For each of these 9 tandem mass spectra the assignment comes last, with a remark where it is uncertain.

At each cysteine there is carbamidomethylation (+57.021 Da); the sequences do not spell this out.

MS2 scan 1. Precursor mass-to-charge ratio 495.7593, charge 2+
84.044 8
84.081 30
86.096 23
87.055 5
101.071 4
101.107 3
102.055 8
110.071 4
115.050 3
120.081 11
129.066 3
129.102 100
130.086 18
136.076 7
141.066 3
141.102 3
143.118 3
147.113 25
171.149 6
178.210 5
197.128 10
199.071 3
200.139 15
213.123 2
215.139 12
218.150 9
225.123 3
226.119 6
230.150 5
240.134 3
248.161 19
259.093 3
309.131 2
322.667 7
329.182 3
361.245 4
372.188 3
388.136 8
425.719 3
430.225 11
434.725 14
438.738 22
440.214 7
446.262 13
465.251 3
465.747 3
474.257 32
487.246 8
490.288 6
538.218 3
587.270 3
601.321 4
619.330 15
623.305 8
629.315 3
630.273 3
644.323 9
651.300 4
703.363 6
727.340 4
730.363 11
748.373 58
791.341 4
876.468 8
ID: (+42.01)-AKEEEITK at M+1 (90%)
Explained intensity: 60% | Observed mass: 989.504 Da (M+1 peak)
Fragment ions:
84.044,imm E-H2O
84.081,imm K-NH3
86.096,imm L/I
101.107,imm K
102.055,imm E
129.102,y1-H2O
130.086,y1-NH3
147.113,y1
225.123,b2-NH3
230.150,y2-H2O
248.161,y2
361.245,y3
388.136,int. EEE
430.225,y7-NH3^2
438.738,y7^2
490.288,y4
601.321,y5-H2O
619.330,y5
730.363,y6-H2O
748.373,y6
876.468,y7

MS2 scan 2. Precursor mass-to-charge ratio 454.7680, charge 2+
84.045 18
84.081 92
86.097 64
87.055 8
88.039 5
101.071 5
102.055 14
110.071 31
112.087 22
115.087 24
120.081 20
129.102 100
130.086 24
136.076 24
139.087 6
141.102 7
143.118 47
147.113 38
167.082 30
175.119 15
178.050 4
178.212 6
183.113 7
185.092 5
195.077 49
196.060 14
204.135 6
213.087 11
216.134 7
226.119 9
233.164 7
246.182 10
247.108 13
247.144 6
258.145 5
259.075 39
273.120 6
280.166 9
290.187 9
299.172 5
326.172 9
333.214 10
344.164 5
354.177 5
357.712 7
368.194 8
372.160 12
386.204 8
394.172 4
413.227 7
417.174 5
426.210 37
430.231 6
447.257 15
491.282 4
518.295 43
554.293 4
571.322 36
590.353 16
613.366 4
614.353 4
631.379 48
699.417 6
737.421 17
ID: unassigned
Observed mass: 907.521 Da

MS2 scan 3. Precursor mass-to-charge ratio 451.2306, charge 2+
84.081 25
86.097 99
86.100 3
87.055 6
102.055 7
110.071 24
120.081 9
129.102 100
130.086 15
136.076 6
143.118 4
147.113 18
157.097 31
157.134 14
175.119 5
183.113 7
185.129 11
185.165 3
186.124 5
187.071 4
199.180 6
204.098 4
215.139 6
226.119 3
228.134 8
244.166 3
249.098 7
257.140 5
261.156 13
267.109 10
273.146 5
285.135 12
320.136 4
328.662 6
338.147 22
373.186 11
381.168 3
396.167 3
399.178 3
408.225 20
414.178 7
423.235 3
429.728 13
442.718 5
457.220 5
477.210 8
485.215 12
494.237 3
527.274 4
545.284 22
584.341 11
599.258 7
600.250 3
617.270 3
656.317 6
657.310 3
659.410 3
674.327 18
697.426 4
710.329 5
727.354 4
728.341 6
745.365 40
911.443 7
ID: (+42.01)-LAEHFNK at M+1 (90%)
Explained intensity: 73% | Observed mass: 900.447 Da (M+1 peak)
Fragment ions:
84.081,imm K-NH3
86.097,imm L/I
87.055,imm N
102.055,imm E
110.071,imm H
120.081,imm F
129.102,y1-H2O
130.086,y1-NH3
147.113,y1
249.098,int. EH-H2O
257.140,int. HF-CO
261.156,y2
267.109,int. EH
273.146,y4^2
285.135,int. HF
320.136,int. AEH-H2O
328.662,y5-H2O^2
338.147,int. AEH
373.186,y6^2
396.167,int. EHF-H2O
399.178,int. HFN
408.225,y3
414.178,int. EHF
485.215,int. AEHF
527.274,y4-H2O
545.284,y4
656.317,y5-H2O
657.310,y5-H2O 13C
674.327,y5
727.354,y6-H2O
728.341,y6-NH3
745.365,y6

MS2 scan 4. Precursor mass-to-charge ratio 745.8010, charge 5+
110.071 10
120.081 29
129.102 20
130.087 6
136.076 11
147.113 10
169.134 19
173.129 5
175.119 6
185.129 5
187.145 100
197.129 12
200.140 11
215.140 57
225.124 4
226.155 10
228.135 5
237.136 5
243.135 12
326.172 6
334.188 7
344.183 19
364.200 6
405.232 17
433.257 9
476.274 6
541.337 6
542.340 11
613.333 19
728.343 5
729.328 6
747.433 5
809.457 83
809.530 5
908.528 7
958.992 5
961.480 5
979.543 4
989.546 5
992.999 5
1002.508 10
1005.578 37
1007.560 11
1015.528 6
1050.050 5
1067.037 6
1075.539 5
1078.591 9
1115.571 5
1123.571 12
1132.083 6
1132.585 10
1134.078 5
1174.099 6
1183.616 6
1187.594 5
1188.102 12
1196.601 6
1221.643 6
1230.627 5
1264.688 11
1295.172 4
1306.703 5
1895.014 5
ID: unidentified
Observed mass: 3723.969 Da

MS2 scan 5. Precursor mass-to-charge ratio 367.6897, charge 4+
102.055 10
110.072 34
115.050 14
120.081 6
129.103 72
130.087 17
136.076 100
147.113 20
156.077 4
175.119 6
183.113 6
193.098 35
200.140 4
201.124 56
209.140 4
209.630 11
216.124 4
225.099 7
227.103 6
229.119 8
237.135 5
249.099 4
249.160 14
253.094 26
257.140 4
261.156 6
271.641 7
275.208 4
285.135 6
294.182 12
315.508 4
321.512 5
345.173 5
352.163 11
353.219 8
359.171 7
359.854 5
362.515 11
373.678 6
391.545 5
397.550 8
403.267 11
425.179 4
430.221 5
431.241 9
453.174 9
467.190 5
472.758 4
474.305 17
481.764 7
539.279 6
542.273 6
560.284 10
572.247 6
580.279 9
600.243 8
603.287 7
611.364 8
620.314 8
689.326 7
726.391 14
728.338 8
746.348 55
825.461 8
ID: GGYLDHVN(+0.98)HAGAKK (99%)
Precursor error: +2.1 ppm | Explained intensity: 45% | Observed mass: 1466.730 Da
Fragment ions:
110.072,imm H
115.050,b2
129.103,y1-H2O
130.087,y1-NH3
136.076,imm Y
147.113,y1
275.208,y2
321.512,y9^3
352.163,int. DHV
359.854,y10^3
397.550,y11^3
403.267,y4
467.190,int. DHVN(+0.98)
474.305,y5
481.764,y9^2
539.279,y10^2
611.364,y6
726.391,y7
825.461,y8

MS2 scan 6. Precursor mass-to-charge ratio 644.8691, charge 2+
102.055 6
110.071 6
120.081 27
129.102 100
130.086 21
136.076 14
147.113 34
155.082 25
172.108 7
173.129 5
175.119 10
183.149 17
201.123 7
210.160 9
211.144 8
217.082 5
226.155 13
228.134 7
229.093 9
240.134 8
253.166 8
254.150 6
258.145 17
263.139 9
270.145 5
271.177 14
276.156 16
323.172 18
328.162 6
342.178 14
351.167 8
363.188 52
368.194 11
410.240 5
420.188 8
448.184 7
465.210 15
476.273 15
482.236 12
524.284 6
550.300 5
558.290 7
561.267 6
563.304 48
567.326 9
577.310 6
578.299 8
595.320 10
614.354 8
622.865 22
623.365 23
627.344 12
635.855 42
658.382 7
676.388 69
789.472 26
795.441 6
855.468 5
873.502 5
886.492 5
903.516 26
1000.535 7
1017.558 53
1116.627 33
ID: no peptide assigned
Observed mass: 1287.724 Da

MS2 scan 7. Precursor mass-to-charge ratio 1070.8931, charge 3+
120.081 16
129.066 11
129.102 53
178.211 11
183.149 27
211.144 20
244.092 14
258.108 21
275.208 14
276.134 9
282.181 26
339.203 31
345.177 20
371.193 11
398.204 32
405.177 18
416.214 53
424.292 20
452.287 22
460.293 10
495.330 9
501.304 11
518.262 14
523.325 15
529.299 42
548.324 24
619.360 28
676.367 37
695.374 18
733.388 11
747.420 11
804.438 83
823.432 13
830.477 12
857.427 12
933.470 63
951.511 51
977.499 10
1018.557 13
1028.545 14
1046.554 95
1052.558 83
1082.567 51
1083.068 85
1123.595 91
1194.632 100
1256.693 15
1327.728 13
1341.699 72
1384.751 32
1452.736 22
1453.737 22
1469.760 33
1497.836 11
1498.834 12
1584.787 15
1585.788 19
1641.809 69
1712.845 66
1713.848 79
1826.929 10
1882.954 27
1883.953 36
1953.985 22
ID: TDKALFGAEIPIAGIAGDQFAATFGQACLKK at M+1 (99%)
Explained intensity: 90% | Observed mass: 3209.657 Da (M+1 peak)
Fragment ions:
120.081,imm F
129.066,int. GA
129.102,y1-H2O
183.149,int. IP-CO
211.144,int. IP
244.092,int. DQ
258.108,int. GAE
275.208,y2
276.134,int. QF
282.181,int. PIA
339.203,int. PIAG
345.177,b3
371.193,int. GAEI
398.204,b4-H2O
405.177,int. FGAE
416.214,b4
452.287,int. PIAGI
460.293,int. KALF
501.304,a5
523.325,int. PIAGIA
529.299,b5
548.324,y4
619.360,y5
676.367,b6
733.388,b7
747.420,y6
933.470,b9
951.511,y8
977.499,y19^2
1018.557,a10
1028.545,b10-H2O
1046.554,b10
1052.558,y9
1082.567,y21^2
1083.068,y21^2 13C
1123.595,y10
1194.632,y11
1256.693,b12
1327.728,b13
1341.699,y12
1384.751,b14
1452.736,y13-NH3
1453.737,y13-NH3 13C
1469.760,y13
1497.836,b15
1498.834,b15 13C
1584.787,y14
1585.788,y14 13C
1641.809,y15
1712.845,y16
1713.848,y16 13C
1882.954,y18
1883.953,y18 13C
1953.985,y19

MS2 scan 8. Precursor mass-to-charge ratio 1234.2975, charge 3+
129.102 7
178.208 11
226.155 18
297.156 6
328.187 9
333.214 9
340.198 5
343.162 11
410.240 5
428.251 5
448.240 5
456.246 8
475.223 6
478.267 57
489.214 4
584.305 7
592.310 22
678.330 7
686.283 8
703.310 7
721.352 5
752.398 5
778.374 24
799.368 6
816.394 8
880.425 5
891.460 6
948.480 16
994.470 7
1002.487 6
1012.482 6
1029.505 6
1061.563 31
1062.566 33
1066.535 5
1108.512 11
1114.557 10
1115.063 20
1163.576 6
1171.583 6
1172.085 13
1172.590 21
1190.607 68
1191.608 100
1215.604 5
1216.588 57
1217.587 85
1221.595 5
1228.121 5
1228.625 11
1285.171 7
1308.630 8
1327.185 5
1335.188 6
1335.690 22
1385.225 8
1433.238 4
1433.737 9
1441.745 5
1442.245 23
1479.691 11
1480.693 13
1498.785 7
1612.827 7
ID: no confident match
Observed mass: 3699.871 Da

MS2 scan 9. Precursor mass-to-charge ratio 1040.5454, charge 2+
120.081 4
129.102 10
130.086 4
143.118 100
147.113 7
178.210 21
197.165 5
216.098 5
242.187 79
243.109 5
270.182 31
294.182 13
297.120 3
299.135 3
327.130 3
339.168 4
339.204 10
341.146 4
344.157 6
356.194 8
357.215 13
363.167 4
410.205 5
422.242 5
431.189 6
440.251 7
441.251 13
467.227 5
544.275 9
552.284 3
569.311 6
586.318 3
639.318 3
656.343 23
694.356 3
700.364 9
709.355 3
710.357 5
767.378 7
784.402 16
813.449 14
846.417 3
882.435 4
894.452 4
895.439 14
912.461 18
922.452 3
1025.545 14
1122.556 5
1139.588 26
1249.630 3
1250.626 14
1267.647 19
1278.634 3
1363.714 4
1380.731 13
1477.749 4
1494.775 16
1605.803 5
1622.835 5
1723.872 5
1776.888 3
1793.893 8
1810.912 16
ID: unknown
Observed mass: 2079.076 Da

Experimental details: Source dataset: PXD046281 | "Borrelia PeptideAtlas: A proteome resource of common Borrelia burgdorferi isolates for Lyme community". Organism of origin: Borreliella burgdorferi.